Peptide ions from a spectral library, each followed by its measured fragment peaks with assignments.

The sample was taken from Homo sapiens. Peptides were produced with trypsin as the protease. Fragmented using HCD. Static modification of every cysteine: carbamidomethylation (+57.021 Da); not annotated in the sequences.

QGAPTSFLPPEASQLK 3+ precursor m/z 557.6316
[120.081] 37 = immonium F
[129.103] 14 = y1-H2O
[130.087] 7 = y1-NH3
[143.118] 5
[147.113] 11 = y1
[171.114] 5 = int. PT-CO
[173.129] 6
[185.166] 6
[199.109] 6 = int. PT
[201.124] 7
[226.119] 18 = int. GAP
[244.130] 10
[257.125] 4 = b3
[268.130] 4
[298.141] 4 = int. PEA
[357.215] 6
[386.715] 23 = y7++
[415.197] 4
[435.242] 100 = y8++
[438.200] 5 = b5-NH3
[479.869] 4
[489.210] 4
[507.220] 4
[524.249] 11 = b6-H2O
[531.292] 9
[542.258] 8 = b6
[546.330] 8 = y5
[610.282] 4 = int. PPEASQ
[644.378] 18
[654.293] 5
[671.316] 9 = b7-H2O
[675.370] 7 = y6
[689.326] 15 = b7
[723.367] 7
[741.383] 4
[757.461] 20
[772.423] 40 = y7
[784.406] 5 = b8-H2O
[802.407] 4 = b8
[869.476] 52 = y8
Estimated confidence: firm, 99%

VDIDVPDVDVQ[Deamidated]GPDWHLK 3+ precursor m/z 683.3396
[169.098] 7
[187.108] 45 = a2
[201.124] 8 = int. DI-CO
[213.087] 26 = int. PD
[215.103] 66 = b2
[229.118] 22 = int. DI
[260.197] 6 = y2
[312.155] 19 = int. DVP
[328.188] 14 = b3
[344.146] 31 = int. DID
[355.070] 9
[391.218] 6
[397.257] 10 = y3
[425.203] 7 = b4-H2O
[427.183] 54 = int. DVPD
[429.089] 11
[429.198] 15 = int. DVDV
[443.214] 36 = b4
[498.256] 7
[514.287] 7 = a5
[526.252] 21 = int. PDVDV
[542.283] 10 = b5
[583.335] 15 = y4
[655.290] 7
[744.861] 9 = y13-H2O++
[753.376] 30
[753.868] 100 = y13++
[780.361] 10
[795.419] 13 = y6
[802.909] 5
[803.401] 20 = y14++
[848.887] 9
[852.438] 69 = y7
[963.471] 12 = y8-H2O
[968.446] 5
[981.482] 34 = y8
[1080.551] 17 = y9
[1195.581] 18 = y10
[1294.661] 6
[1506.733] 15 = y13
Estimated confidence: firm, 99%